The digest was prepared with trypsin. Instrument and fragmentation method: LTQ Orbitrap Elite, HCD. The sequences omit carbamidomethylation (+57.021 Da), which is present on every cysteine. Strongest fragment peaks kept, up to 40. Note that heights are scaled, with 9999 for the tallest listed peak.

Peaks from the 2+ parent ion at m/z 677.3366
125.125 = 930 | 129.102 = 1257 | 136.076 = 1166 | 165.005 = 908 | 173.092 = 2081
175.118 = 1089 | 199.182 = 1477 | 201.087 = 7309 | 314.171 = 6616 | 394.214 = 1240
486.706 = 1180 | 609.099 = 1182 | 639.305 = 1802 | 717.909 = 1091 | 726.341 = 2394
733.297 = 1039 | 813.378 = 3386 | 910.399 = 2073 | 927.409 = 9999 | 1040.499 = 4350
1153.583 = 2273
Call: AELLNSSYDVSR, near certain, 99%
Modifications: none
Precursor error: +1.1 ppm
Share of listed intensity explained: 81%
Cleavages seen: 7 of 11
Neutral mass: 1352.659 Da
Specificity: one end was not made by the enzyme
Residues the ladder does not order: A1-E2, Y8-S11
Identified fragments:
175.118: y1
639.305: y5
726.341: y6
813.378: y7
927.409: y8
1040.499: y9
1153.583: y10
201.087: b2
314.171: b3
910.399: y8-NH3
173.092: a2
136.076: Imm-Y